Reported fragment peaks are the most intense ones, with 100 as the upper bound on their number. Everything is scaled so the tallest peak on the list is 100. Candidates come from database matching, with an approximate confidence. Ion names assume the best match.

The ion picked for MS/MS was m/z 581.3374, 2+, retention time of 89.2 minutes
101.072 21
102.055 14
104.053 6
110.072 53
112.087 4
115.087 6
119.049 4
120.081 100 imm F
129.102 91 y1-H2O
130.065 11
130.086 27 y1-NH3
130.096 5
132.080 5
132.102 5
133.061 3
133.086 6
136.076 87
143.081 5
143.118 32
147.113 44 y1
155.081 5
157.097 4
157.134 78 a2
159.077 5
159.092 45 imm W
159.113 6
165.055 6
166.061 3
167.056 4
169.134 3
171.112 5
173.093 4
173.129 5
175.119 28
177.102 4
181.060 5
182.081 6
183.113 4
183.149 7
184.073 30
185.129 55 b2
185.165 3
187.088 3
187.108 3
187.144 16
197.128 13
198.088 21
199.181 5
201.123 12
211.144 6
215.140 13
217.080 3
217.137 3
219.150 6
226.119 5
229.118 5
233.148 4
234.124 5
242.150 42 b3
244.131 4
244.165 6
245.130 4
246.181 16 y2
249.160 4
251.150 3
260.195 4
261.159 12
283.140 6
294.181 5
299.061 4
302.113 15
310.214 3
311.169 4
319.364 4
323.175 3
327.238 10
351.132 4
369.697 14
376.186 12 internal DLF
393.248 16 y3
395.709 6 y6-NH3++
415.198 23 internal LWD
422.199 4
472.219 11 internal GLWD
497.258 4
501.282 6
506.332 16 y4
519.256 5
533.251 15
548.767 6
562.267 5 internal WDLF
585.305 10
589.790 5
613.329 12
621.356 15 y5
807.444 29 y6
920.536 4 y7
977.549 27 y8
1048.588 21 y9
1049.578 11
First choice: LAGLWDLFVK (secure)
Modified residues: none | Precursor error: +0.7 ppm | Bonds covered: 9 of 9 | Measured neutral mass: 1160.660 Da | Termini: one end was not made by the enzyme

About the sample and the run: Source species: Drosophila melanogaster. The protein sample was treated with trypsin for digestion. Fragmentation was carried out by HCD, with Q Exactive as the instrument.